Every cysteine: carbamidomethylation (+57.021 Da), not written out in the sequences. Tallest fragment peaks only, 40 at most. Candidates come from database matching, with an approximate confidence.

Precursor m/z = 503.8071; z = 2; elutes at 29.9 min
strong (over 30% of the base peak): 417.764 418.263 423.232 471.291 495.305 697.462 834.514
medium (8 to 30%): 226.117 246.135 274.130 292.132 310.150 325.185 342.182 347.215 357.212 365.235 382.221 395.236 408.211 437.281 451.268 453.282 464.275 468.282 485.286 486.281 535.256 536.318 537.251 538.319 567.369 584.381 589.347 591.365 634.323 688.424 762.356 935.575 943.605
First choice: ATHLLPQVK, almost certain
Mods: none
Elemental formula: C46H79N13O12
Calculated monoisotopic mass: 1005.5971 Da
Share of listed intensity explained: 52%
Bonds covered: 5 of 8
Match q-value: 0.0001
Neutral mass: 1005.600 Da
Fragment annotation: PQ internal at 226.117; b3 at 310.150; PQV internal at 325.185; y3-NH3 at 357.212; a4 at 395.236; y7^2 at 417.764; b4 at 423.232; y4-H2O at 453.282; y8^2 at 468.282; y4 at 471.291; b5 at 536.318; y5 at 584.381; y6 at 697.462; y7 at 834.514; y8 at 935.575

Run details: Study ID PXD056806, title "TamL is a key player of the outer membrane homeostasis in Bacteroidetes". This sample is of Flavobacterium johnsoniae origin. Proteolysis was carried out with trypsin. Analysis was carried out on timsTOF Pro.